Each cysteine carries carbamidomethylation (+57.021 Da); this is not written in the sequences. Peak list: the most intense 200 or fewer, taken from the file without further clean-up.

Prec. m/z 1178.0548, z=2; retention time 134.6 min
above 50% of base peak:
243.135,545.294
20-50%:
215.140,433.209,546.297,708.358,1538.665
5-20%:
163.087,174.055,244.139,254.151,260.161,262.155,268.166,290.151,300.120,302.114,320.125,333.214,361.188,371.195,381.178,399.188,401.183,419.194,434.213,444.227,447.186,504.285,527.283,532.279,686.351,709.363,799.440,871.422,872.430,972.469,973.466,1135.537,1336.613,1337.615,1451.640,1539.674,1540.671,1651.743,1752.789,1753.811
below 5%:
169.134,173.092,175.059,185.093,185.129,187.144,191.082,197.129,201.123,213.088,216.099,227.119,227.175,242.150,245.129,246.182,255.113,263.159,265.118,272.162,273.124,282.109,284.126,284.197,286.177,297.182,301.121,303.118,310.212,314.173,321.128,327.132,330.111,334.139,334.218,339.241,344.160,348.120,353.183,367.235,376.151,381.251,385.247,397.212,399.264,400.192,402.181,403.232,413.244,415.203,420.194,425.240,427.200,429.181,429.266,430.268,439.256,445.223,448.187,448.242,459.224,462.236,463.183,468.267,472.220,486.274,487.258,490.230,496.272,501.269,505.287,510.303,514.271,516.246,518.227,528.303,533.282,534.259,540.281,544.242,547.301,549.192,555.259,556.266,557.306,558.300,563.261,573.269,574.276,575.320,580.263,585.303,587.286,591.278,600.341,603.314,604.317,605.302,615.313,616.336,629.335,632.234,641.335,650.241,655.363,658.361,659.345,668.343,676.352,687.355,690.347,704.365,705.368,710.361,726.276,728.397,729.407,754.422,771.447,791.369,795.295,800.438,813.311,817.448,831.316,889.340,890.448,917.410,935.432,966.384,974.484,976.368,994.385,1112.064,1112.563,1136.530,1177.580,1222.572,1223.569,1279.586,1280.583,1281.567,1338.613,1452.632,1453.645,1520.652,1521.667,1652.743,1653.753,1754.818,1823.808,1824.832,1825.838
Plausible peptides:
#1 LEW[Trp->Kynurenin]VATISDGGSYTYYPDSVK (90%)
Modified residues: oxidation to kynurenine on W3; Chemical formula: C107H155N23O37; Share of listed intensity explained: 72%; Backbone bonds with an ion: 18 of 20
Peak annotations:
246.18  y2
333.21  y3
448.24  y4
545.29  y5
708.36  y6
871.42  y7
972.47  y8
1135.54  y9
1222.57  y10
1279.59  y11
1336.61  y12
1451.64  y13
1538.67  y14
1651.74  y15
1752.79  y16
243.14  b2
433.21  b3
532.28  b4
603.31  b5
704.37  b6
817.45  b7
527.28  y5-18
690.35  y6-18
1520.65  y14-18
415.20  b3-18
514.27  b4-18
585.30  b5-18
686.35  b6-18
799.44  b7-18
215.14  a2
504.29  a4
575.32  a5
173.09  internal AT
185.09  internal PD-28
201.12  internal IS
213.09  internal PD
254.15  internal VAT-18
262.16  internal W[Trp->Kynurenin]V-28
265.12  internal YT
268.17  internal ATI-18
272.16  internal VAT
282.11  internal PDS-18
286.18  internal ATI
290.15  internal W[Trp->Kynurenin]V
300.12  internal PDS
302.11  internal EW[Trp->Kynurenin]-18
320.13  internal EW[Trp->Kynurenin]
327.13  internal YY
361.19  internal W[Trp->Kynurenin]VA
376.15  internal YPD
385.25  internal VATI
399.19  internal PDSV
401.18  internal EW[Trp->Kynurenin]V-18
419.19  internal EW[Trp->Kynurenin]V
462.24  internal W[Trp->Kynurenin]VAT
463.18  internal YPDS
490.23  internal EW[Trp->Kynurenin]VA
244.14  b2+i
263.16  internal W[Trp->Kynurenin]V-28+i
301.12  internal PDS+i
303.12  internal EW[Trp->Kynurenin]-18+i
321.13  internal EW[Trp->Kynurenin]+i
334.22  y3+i
400.19  internal PDSV+i
420.19  internal EW[Trp->Kynurenin]V+i
434.21  b3+i
505.29  a4+i
533.28  b4+i
546.30  y5+i
547.30  y5+2i
604.32  b5+i
687.36  b6-18+i
705.37  b6+i
709.36  y6+i
710.36  y6+2i
800.44  b7-18+i
872.43  y7+i
973.47  y8+i
1136.53  y9+i
1223.57  y10+i
1280.58  y11+i
1337.62  y12+i
1338.61  y12+2i
1452.63  y13+i
1453.65  y13+2i
1521.67  y14-18+i
1539.67  y14+i
1540.67  y14+2i
1652.74  y15+i
1653.75  y15+2i

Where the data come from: Proteins were cut into peptides with trypsin. Run on Q Exactive HF, fragmented with HCD.